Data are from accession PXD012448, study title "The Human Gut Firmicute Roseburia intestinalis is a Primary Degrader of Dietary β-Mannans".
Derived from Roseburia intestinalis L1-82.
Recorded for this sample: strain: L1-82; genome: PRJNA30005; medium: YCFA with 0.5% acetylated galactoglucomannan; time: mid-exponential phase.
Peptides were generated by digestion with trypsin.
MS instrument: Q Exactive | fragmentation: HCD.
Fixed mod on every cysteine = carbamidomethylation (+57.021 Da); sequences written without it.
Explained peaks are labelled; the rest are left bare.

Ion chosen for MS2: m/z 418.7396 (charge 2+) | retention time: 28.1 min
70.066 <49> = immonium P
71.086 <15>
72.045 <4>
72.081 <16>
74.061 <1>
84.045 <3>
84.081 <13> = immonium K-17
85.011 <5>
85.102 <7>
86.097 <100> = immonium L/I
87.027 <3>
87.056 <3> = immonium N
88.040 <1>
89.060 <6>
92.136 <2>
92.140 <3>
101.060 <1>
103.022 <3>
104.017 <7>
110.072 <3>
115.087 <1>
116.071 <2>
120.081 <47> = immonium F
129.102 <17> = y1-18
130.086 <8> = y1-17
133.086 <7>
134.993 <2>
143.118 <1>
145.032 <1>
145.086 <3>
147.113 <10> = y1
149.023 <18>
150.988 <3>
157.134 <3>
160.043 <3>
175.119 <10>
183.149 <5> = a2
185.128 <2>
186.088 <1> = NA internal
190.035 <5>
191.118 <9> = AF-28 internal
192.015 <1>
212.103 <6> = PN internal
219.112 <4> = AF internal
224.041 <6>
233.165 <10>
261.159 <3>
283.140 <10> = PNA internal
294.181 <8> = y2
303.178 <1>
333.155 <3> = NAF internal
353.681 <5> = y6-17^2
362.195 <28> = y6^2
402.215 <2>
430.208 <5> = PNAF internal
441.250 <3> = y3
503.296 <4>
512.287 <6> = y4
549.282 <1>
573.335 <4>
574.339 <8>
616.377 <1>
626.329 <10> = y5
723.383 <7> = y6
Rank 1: LPNAFFK
Confidence: confident, 99%
Mods: none; Precursor mass error: +6.5 ppm; Share of listed intensity explained: 66%; Backbone bonds with an ion: 6 of 6; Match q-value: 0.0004; Protein: Translation initiation factor IF-1 (infA, C7GCY0); Protein positions: 17-23; Organism: Roseburia intestinalis; Order taken from the database: none